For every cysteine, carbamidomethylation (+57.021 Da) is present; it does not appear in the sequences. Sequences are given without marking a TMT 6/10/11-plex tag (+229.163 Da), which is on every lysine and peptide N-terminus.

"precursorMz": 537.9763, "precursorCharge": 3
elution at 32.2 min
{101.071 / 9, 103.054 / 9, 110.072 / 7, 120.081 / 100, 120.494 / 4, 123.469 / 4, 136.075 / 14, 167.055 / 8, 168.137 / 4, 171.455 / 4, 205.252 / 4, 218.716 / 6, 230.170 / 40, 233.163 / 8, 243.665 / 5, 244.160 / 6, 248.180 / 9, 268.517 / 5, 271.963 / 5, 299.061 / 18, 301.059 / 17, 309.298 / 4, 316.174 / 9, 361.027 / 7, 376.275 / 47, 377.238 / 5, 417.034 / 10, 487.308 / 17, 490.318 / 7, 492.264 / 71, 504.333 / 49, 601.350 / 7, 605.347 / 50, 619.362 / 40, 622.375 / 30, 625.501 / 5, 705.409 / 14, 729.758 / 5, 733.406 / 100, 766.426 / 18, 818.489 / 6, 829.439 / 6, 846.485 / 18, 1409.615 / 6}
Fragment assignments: imm. Q = 101.071 | imm. F = 120.081 | intact tag = 230.170 | y1 = 376.275 | b1 = 377.238 | y2-NH3 = 487.308 | b2 = 492.264 | y2 = 504.333 | y3-H2O = 601.350 | b3 = 605.347 | y3 = 619.362 | a4 = 705.409 | b4 = 733.406 | y4 = 766.426 | a5 = 818.489 | b5 = 846.485
Match: FDLQLFDQK - 0.99
Precursor mass error: -0.2 ppm; Intensity explained: 72%; Cleavages seen: 8 of 8; Protein: Intersectin 2 (ITSN2, A0A8V0XUR7); Species: Gallus gallus; Observed mass: 1610.907 Da

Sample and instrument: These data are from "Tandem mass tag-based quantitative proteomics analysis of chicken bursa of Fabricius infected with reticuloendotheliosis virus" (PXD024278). Sample source (organism): Gallus gallus. Experimental condition: strain: specific-pathogen-free chicken; material: bursa of Fabricius; fraction: 5. Digestion: trypsin. Data were collected with HCD fragmentation on Q Exactive Plus.